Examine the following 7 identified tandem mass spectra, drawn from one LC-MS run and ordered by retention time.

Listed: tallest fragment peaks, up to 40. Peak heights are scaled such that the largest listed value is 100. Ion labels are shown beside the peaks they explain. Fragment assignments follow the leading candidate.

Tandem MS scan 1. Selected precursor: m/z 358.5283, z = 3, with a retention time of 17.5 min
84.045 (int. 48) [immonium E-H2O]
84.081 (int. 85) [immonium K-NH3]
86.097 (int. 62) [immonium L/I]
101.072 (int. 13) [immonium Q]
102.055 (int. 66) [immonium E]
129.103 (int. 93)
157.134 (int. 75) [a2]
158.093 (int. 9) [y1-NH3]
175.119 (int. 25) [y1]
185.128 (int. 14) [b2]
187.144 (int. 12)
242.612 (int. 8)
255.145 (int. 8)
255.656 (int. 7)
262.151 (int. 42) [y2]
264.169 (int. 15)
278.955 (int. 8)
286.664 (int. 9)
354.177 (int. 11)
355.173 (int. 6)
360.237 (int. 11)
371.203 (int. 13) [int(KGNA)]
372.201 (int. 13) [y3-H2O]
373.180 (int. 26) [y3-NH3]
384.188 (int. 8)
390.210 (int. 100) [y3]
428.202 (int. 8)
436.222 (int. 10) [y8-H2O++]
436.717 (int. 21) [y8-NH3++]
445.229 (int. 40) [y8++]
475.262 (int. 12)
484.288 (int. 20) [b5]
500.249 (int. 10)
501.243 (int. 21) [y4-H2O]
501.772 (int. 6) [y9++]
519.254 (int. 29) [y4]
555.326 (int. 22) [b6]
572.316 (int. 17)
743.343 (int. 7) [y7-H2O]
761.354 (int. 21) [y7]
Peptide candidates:
* AIKGNAEQSR (near certain)
Elemental formula: C43H76N16O16 | Theoretical neutral mass: 1072.5625 Da | Stretches of unproven order: G4-N5

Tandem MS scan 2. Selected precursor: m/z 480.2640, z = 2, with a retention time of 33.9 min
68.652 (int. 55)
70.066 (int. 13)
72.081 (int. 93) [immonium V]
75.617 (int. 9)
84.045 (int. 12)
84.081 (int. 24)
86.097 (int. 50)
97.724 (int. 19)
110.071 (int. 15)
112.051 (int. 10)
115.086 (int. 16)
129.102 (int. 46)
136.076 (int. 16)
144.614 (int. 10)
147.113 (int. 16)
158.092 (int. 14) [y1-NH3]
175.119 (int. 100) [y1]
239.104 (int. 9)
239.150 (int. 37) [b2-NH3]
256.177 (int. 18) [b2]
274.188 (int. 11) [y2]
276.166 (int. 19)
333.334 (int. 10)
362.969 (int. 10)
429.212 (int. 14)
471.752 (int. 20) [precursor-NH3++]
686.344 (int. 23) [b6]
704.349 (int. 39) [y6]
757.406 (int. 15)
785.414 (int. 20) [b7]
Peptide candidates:
* VRNANMVR (very likely)
Elemental formula: C38H70N16O11S | Theoretical neutral mass: 958.5131 Da | Source protein: Small ribosomal subunit protein uS8 (rpsH, P66629) | Position in protein: 14-21 | Stretches of unproven order: V1-R2, N3-M6

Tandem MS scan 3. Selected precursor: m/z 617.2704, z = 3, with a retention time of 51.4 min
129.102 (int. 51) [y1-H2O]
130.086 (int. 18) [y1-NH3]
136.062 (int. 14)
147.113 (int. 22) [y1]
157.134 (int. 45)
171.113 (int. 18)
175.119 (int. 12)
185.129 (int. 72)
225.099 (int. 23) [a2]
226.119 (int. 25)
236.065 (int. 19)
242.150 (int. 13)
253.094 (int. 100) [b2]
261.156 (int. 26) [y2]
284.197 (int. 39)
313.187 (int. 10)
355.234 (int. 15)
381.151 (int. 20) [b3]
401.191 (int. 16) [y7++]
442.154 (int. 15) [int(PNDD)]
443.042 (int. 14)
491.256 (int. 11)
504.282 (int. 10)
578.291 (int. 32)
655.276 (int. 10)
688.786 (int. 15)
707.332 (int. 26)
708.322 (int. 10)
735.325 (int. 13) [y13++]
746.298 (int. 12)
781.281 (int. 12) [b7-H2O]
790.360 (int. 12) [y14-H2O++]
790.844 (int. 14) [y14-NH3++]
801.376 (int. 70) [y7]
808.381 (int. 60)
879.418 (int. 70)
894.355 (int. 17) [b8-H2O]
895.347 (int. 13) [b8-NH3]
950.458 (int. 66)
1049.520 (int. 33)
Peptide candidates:
* DHQSDESIHPNDDVNK (very likely)
Elemental formula: C74H112N24O32 | Theoretical neutral mass: 1848.7874 Da | Stretches of unproven order: D1-H2, S4-H9, P10-V14
Probably mixed in: AIVAATESGSTAR/2 at m/z 617.33, with y1 175.119, b2 185.129, b3 284.197, b4 355.234, y5 491.256, y6 578.291, y7 707.332, y8 808.381, y9 879.418, y10 950.458, y11 1049.520

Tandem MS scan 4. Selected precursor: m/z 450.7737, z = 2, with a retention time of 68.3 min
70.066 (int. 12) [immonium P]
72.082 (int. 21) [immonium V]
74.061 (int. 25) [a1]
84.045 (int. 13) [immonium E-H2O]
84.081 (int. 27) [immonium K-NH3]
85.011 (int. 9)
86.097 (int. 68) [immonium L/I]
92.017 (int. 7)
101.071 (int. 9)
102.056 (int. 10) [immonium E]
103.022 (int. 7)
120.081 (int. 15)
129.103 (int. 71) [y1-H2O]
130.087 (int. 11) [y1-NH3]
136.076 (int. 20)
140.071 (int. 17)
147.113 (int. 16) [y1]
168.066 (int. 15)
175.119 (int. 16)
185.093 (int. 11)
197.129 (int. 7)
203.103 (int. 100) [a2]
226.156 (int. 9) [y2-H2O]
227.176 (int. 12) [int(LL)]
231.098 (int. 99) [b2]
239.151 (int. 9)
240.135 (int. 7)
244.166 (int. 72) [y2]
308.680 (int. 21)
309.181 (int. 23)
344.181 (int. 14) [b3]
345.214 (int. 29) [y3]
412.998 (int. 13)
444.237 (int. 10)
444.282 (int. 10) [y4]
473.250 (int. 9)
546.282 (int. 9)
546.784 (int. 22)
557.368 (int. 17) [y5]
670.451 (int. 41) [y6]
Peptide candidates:
* TELLVTPK (near certain)
Elemental formula: C41H73N9O13 | Theoretical neutral mass: 899.5328 Da | Stretches of unproven order: T1-E2

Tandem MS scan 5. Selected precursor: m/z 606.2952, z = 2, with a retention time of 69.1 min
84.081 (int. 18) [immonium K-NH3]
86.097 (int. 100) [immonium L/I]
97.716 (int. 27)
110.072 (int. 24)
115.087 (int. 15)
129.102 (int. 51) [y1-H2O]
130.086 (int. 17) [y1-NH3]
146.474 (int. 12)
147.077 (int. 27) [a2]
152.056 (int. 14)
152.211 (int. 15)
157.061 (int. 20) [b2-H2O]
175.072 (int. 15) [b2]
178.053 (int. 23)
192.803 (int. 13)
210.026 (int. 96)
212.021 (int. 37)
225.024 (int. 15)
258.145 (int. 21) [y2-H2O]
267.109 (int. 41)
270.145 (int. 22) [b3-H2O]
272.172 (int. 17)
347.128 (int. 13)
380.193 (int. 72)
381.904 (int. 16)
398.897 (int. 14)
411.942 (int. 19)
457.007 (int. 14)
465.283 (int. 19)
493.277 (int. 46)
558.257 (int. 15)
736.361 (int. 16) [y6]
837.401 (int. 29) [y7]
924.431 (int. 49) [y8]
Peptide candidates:
* SSLSTSEMIEK (very likely)
Elemental formula: C49H86N12O21S | Theoretical neutral mass: 1210.5751 Da | Source protein: Uncharacterized protein (DQU50_06645, A0A380D0C5) | Position in protein: 45-55 | Stretches of unproven order: S6-K11

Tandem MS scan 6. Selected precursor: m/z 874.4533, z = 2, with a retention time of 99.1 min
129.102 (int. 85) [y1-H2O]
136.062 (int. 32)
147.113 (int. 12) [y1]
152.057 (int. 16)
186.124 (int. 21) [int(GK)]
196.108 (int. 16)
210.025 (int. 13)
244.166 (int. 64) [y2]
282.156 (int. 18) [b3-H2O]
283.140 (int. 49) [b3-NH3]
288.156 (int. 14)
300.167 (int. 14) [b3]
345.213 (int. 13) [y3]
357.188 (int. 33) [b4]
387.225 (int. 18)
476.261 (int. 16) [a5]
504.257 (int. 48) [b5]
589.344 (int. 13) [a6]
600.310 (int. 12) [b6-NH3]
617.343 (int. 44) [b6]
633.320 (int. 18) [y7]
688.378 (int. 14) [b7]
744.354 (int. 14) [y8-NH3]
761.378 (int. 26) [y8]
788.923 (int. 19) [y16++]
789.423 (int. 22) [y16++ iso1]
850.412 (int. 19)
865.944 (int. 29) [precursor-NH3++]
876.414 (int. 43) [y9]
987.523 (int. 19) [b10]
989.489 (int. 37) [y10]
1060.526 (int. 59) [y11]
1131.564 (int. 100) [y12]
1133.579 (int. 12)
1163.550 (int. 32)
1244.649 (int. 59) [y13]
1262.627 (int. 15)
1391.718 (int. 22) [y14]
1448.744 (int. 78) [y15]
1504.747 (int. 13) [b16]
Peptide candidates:
* NGKGFIAALDQSGGSTPK (near certain)
Elemental formula: C75H122N22O26 | Theoretical neutral mass: 1746.8901 Da | Source protein: Fructose-bisphosphate aldolase class 1 (fda, P67472) | Position in protein: 11-28 | Stretches of unproven order: N1-G2, S12-S15

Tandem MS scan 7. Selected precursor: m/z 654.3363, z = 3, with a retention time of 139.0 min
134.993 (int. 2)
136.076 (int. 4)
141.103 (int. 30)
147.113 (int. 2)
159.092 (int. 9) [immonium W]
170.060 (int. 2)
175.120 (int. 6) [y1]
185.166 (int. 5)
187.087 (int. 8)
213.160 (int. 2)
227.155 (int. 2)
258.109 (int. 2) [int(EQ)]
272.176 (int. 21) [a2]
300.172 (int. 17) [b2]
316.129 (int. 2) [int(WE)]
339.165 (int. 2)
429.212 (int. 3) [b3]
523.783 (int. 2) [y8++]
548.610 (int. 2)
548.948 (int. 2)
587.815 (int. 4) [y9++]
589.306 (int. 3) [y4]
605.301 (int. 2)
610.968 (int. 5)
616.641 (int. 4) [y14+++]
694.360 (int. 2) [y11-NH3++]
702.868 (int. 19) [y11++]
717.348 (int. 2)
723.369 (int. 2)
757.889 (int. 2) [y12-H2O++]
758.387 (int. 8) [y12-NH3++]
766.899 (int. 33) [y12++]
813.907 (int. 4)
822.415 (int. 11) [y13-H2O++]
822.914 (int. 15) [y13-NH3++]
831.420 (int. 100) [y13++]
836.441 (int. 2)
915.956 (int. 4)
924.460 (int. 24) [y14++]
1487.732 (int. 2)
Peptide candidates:
* LWEQVMQLSKEERER (near certain)
Elemental formula: C84H137N25O27S | Theoretical neutral mass: 1959.9836 Da | Source protein: Formate acetyltransferase (pflB, Q99WZ7) | Position in protein: 54-68 | Stretches of unproven order: V5-M6, L8-E11, E12-E14

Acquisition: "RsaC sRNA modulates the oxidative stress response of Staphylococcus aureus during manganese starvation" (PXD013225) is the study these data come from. Sample species: Staphylococcus aureus. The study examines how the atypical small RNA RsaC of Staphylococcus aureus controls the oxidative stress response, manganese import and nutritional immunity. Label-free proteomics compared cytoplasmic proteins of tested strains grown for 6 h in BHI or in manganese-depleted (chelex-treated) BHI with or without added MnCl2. Cytoplasmic protein extracts from cells grown 6 h, trypsin digestion, label-free spectral count nanoLC-MS/MS (TripleTOF 5600 or Q Exactive), in triplicate. The digestion used trypsin.